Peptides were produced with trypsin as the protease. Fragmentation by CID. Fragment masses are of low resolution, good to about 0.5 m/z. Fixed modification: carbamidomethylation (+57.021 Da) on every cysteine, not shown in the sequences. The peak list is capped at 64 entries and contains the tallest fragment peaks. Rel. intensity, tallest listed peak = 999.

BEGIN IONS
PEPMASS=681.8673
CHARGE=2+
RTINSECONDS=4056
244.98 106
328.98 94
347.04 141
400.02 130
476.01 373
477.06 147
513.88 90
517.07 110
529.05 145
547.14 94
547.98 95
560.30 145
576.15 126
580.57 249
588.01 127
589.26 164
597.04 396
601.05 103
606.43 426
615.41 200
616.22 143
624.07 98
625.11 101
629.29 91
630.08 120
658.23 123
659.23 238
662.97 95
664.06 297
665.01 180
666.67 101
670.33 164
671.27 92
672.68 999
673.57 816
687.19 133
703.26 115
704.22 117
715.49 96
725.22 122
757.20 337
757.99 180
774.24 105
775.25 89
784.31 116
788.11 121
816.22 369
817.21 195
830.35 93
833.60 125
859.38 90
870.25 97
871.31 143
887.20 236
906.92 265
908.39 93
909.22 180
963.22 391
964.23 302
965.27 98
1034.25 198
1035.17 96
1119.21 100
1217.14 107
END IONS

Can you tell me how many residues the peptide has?
A total of 13 residues.

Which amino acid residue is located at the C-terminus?
K, lysine.

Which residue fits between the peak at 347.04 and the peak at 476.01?
The residue mass of glutamate (E) is 129.04, which matches the gap of 128.97.

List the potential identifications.
GLSAAFNLIEEAK [almost certain, 99%]

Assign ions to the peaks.
328.98 -> b4 | 347.04 -> y3 | 400.02 -> b5 | 476.01 -> y4 | 477.06 -> y4 13C | 529.05 -> b6-H2O | 547.14 -> b6 | 589.26 -> y5 | 597.04 -> y11++ | 672.68 -> parent-H2O++ | 757.20 -> b8-NH3 | 774.24 -> b8 | 816.22 -> y7 | 817.21 -> y7 13C | 870.25 -> b9-NH3 | 887.20 -> b9 | 963.22 -> y8 | 964.23 -> y8 13C | 1034.25 -> y9 | 1035.17 -> y9 13C